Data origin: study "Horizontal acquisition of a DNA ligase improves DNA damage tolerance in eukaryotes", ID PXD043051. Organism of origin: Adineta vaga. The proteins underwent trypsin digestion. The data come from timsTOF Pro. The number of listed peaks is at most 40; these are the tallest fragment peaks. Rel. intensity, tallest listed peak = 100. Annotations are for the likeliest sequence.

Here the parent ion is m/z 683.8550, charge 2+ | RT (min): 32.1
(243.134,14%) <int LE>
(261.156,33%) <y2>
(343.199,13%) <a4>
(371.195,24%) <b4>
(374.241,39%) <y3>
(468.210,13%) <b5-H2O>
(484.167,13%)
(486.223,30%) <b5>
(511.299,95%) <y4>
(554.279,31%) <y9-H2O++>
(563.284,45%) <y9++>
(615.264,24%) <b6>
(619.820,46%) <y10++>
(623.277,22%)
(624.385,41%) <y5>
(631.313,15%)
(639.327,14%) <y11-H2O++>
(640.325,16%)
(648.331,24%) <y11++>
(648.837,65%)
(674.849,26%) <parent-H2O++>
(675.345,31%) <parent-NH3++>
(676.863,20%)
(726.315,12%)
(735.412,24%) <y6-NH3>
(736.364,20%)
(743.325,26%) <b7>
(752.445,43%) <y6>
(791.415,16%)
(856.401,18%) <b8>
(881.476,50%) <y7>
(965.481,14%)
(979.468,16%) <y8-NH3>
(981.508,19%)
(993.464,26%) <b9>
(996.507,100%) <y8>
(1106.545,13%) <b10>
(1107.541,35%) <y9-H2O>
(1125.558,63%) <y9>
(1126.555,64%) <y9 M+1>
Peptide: AGLEDEQLHLNK (confidence 99%)
Modifications: none
Monoisotopic mass: 1365.6888 Da
Intensity explained: 81%
Cleavages seen: 10 of 11
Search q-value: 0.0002
Neutral mass: 1365.695 Da
Order not fixed by the main ion series: N11-K12